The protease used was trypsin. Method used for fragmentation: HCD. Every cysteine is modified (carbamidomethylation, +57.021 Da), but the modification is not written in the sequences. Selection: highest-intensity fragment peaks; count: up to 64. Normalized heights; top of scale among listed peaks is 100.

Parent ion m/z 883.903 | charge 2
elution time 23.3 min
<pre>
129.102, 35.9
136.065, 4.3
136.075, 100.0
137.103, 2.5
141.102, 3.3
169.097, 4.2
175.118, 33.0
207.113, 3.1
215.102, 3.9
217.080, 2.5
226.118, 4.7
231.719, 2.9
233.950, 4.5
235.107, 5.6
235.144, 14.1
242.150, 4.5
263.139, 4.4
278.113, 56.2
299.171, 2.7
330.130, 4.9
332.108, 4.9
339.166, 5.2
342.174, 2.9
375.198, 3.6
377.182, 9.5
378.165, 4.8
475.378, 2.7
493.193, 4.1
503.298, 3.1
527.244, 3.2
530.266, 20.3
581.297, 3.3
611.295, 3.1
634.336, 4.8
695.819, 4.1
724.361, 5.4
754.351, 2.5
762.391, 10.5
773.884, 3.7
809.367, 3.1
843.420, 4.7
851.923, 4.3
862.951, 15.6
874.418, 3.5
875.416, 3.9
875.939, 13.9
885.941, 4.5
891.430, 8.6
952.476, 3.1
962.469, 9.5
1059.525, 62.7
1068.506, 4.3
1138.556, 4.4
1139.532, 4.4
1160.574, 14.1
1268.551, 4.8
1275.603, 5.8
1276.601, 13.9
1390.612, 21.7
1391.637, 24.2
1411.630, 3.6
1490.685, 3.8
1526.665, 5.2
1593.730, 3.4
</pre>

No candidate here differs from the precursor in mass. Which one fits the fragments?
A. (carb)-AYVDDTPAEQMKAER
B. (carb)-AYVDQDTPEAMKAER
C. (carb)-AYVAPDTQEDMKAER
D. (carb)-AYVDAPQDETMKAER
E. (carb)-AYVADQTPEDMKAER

Answer: A
Matched b and y ions by option: 15 for A, 9 for B, 8 for C, 9 for D and 8 for E.

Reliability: confident, 99%
Peak annotations: 136.075 = Y immonium, 141.102 = int. PA-CO, 169.097 = int. PA, 175.118 = y1, 215.102 = int. VD, 217.080 = int. DT, 235.144 = int. YV-CO, 263.139 = int. YV, 278.113 = b2, 330.130 = int. VDD, 332.108 = int. DDT, 375.198 = y3, 377.182 = b3, 378.165 = int. YVD, 493.193 = int. YVDD, 503.298 = y4, 530.266 = y9^2+, 634.336 = y5, 695.819 = y12^2+, 762.391 = y6, 874.418 = y7-NH3, 891.430 = y7, 962.469 = y8, 1059.525 = y9, 1160.574 = y10, 1275.603 = y11, 1390.612 = y12